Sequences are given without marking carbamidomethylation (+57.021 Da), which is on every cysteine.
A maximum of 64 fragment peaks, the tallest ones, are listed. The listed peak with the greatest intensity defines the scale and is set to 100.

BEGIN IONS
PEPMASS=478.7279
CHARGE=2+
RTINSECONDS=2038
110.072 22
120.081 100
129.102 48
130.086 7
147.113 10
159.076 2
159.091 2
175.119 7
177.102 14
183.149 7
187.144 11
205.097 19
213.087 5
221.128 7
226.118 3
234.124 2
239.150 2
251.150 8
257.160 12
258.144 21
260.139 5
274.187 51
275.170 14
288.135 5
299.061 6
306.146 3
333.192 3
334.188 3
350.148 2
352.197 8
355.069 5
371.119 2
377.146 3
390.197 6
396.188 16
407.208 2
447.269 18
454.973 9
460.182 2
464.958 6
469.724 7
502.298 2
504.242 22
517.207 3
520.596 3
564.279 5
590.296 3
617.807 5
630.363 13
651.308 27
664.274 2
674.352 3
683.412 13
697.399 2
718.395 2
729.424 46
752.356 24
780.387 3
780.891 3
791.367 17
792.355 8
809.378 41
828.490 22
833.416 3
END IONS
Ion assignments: F immonium (120.081), y1-H2O (129.102), y1-NH3 (130.086), y1 (147.113), internal GT (159.076), a2 (177.102), b2 (205.097), y2-H2O (257.160), y2-NH3 (258.144), y2 (275.170), b3-H2O (288.135), b3 (306.146), internal FND (377.146), y3 (390.197), y7-H2O++ (396.188), parent-H2O++ (469.724), y4 (504.242), y5 (651.308), b6-H2O (664.274), y6 (752.356), y7-H2O (791.367), y7-NH3 (792.355), y7 (809.378)
Matches:
1. FGTFNDQK (confident)
PTMs: none
Chemical formula: C43H61N11O14
Error: +1.4 ppm
Bond coverage: 7 of 7
From protein: Tumor necrosis factor receptor superfamily member 9 (TNFRSF9, Q07011)
Residues the ladder does not order: none

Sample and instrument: The sample was taken from Homo sapiens. Frag. method: HCD.